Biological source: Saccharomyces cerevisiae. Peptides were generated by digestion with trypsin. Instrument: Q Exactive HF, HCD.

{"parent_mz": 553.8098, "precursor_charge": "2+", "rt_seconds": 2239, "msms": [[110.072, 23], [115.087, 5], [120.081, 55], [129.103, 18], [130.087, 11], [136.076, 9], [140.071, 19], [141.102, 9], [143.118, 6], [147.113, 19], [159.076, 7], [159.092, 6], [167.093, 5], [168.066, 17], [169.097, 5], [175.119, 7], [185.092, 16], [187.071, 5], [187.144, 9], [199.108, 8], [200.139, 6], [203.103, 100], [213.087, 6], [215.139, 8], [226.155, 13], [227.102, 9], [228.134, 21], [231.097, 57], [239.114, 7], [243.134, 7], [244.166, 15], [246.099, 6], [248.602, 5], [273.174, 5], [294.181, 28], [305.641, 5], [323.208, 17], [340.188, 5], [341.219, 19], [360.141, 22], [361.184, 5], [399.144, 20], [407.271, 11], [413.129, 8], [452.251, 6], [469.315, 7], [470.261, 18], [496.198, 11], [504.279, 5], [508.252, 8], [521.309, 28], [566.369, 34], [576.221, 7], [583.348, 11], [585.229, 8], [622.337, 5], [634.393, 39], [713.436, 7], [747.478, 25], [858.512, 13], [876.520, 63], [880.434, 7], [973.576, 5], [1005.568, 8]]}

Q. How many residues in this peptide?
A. The peptide has 9 residues.

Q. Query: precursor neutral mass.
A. Neutral mass: 1105.605 Da; formula: (m/z − 1.00728) × 2.

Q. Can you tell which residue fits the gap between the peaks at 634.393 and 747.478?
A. Measured gap 113.085 versus residue mass 113.084: a match to leucine or isoleucine (L/I).

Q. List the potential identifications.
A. {"TEEILNIFK": "99%"}

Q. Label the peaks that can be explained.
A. 147.113 is y1; 294.181 is y2; 521.309 is y4; 634.393 is y5; 747.478 is y6; 876.520 is y7; 1005.568 is y8; 231.097 is b2; 360.141 is b3; 129.103 is y1-H2O; 130.087 is y1-NH3; 504.279 is y4-NH3; 858.512 is y7-H2O; 213.087 is b2-H2O; 203.103 is a2; 200.139 is int. LN-CO; 215.139 is int. EI-CO; 228.134 is int. LN; 243.134 is int. EI; 341.219 is int. ILN; 470.261 is int. EILN; 120.081 is immonium F

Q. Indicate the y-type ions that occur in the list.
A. y1, y2, y4, y5, y6, y7 and y8.

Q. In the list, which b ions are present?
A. b2 and b3.